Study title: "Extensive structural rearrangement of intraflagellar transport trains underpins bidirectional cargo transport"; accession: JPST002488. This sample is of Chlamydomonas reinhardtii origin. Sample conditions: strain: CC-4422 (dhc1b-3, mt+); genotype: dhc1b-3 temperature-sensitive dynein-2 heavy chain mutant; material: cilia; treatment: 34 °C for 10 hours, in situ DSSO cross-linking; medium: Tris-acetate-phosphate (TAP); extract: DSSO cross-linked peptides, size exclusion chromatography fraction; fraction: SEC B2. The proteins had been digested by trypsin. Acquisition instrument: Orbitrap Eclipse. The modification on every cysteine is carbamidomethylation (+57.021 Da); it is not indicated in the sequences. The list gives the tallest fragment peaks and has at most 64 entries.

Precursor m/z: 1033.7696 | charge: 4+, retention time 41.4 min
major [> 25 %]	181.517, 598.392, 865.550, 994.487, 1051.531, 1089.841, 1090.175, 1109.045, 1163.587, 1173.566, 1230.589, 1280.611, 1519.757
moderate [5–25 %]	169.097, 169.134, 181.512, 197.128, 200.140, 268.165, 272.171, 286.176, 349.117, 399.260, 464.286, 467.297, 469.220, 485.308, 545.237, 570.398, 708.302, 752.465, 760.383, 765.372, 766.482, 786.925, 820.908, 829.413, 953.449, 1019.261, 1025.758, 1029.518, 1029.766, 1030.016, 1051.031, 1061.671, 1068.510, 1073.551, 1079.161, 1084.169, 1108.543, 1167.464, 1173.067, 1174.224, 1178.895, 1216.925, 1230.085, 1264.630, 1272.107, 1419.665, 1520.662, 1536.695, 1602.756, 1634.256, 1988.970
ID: AKSVVLPAVPVSM[Oxidation]NYTNEDIPFSHPSATPLTSCYGLPR
Confidence: strong, 90%
Molecular formula: C184H287N47O57S2; Error: +1.2 ppm; Intensity explained: 79%; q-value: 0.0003; Protein match: Uncharacterized protein (CHLRE_03g176600v5, A0A2K3DXH3); Position in protein: 35-72; Precursor neutral mass: 4131.049 Da
Peak annotations: 272.171 -> y2 | 765.372 -> y6 | 953.449 -> y8 | 1163.587 -> y10 | 1264.630 -> y11 | 1519.757 -> y14 | 760.383 -> y14(2+) | 994.487 -> y18(2+) | 1051.031 -> y19(2+) | 1108.543 -> y20(2+) | 1173.067 -> y21(2+) | 1230.085 -> y22(2+) | 1280.611 -> y23(2+) | 1634.256 -> y29(2+) | 1089.841 -> y29(3+) | 1178.895 -> y32(3+) | 200.140 -> b2 | 485.308 -> b5 | 598.392 -> b6 | 766.482 -> b8 | 865.550 -> b9 | 1061.671 -> b11 | 786.925 -> b15(2+) | 1272.107 -> y23-17(2+) | 467.297 -> b5-18 | 570.398 -> a6 | 1029.518 -> precursor-17(4+) | 169.097 -> int PA | 169.134 -> int VP-28 | 197.128 -> int VP | 268.165 -> int PAV | 286.176 -> int SVV | 349.117 -> int SM[Oxidation]N | 399.260 -> int SVVL | 464.286 -> int PAVPV | 469.220 -> int PFSH | 545.237 -> int PVSM[Oxidation]N | 708.302 -> int PVSM[Oxidation]NY | 1029.766 -> precursor-17(4+) iso1 | 1030.016 -> precursor-17(4+) iso2 | 1090.175 -> y29(3+) iso1 | 1109.045 -> y20(2+) iso1 | 1173.566 -> y21(2+) iso1 | 1230.589 -> y22(2+) iso1